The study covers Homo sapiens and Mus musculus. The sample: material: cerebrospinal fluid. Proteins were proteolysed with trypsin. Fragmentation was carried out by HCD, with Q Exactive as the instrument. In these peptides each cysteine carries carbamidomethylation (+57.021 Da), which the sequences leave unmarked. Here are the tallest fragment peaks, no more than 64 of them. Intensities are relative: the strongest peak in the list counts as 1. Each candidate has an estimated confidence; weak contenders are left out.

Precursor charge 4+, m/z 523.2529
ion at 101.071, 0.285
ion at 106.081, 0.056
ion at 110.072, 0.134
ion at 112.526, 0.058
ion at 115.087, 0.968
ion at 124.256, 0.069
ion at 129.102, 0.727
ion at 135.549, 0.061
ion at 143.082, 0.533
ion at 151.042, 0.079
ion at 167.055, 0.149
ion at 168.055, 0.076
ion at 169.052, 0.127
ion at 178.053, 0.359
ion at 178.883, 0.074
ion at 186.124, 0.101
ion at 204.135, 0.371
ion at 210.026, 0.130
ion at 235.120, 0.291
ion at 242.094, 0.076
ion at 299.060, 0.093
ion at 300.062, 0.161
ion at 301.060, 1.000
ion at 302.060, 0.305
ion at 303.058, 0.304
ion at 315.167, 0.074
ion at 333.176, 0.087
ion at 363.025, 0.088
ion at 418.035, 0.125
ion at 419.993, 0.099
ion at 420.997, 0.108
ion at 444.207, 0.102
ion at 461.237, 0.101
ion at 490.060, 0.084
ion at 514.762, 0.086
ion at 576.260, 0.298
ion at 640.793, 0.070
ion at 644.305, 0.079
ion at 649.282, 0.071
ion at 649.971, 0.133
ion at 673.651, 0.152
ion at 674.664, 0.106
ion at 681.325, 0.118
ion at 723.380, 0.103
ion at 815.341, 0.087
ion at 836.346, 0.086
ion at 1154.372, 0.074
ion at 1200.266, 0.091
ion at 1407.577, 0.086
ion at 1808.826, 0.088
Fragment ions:
204.135: y2 +GK
333.176: y3 +E
461.237: y4 +Q
576.260: y5 +D
649.971: y17^3+
673.651: y18^3+ +A
143.082: b2 +AA
681.325: b7
514.762: b10^2+ +IPH
129.102: y1-18
186.124: y2-18
315.167: y3-18
444.207: y4-17
815.341: y7-17
115.087: a2
101.071: imm. Q
110.072: imm. H
Leading candidate: AAGSKEHIPHTEQQDQEGK (confidence 90%)
Modified residues: none
Elemental formula: C86H136N28O33
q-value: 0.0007
Protein match: SPARC-like protein 1 (Sparcl1, P70663)
Protein positions: 280-298
Species: Mus musculus
Neutral mass: 2088.982 Da